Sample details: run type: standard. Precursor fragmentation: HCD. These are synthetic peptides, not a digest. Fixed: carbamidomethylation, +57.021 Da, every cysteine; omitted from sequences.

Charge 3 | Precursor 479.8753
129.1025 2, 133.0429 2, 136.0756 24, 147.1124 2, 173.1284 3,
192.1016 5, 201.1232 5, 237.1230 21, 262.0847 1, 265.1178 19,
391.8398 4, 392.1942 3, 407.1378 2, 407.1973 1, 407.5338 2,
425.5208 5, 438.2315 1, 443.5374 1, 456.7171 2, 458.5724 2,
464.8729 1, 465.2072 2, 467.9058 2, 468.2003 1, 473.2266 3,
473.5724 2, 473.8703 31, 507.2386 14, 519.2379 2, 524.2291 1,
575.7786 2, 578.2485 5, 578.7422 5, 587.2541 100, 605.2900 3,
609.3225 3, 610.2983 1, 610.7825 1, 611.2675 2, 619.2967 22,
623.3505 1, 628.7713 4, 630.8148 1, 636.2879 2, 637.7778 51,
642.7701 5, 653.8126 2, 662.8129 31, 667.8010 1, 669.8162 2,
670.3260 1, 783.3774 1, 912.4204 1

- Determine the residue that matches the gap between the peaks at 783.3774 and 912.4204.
  gap=129.0430; residue=glutamate (E); residue mass=129.0426

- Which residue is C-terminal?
  Lysine (K)

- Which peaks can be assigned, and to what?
  y10 2+	587.2541
y11 2+	637.7778
precursor-H2O 3+	473.8703
immonium Y	136.0756
a2	237.1230
b2	265.1178
y9 2+	507.2386
y11 3+	425.5208
y10-NH3 2+	578.7422
y10-H2O 2+	578.2485
y10 3+	391.8398
y11-H2O 2+	628.7713
y7 2+	392.1942
y1-H2O	129.1025
y8 2+	456.7171
b3-H2O	407.1378
y1	147.1124
immonium C(cam)	133.0429
y6	623.3505
y8	912.4204
y7	783.3774
internal-TC	262.0847
y4	438.2315

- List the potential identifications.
  YTCTECGKGFSK
Match confidence: confident, 99%